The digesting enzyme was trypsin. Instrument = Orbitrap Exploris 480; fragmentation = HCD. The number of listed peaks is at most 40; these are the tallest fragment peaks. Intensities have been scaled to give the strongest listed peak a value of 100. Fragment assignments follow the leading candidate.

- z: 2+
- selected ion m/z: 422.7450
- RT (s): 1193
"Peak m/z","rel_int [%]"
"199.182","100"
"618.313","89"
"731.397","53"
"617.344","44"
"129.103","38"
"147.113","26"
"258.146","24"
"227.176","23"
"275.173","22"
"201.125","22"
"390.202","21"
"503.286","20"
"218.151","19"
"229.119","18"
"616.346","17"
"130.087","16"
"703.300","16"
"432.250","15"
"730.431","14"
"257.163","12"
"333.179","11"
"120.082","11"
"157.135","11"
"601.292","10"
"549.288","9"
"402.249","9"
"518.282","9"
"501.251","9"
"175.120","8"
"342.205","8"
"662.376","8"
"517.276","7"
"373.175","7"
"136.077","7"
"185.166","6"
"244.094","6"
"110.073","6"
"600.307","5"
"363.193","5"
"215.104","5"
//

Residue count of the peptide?
7 residues in total.

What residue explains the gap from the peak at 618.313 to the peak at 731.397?
The gap equals 113.084 and corresponds to leucine or isoleucine (L/I), which has a residue mass of 113.084.

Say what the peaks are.
y1	147.113
y2	275.173
y3	390.202
y4	503.286
y5	618.313
y6	731.397
b2	227.176
b3	342.205
y1-H2O	129.103
y1-NH3	130.087
y2-H2O	257.163
y2-NH3	258.146
y3-NH3	373.175
y5-H2O	600.307
y5-NH3	601.292
a2	199.182
internal-LD-CO	201.125
internal-LD	229.119
internal-DQ	244.094

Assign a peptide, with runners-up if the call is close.
LLDIDQK (99%)

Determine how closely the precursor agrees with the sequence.
Calculated m/z 422.7424 implies an error of +6.2 ppm.

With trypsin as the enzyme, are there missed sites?
No.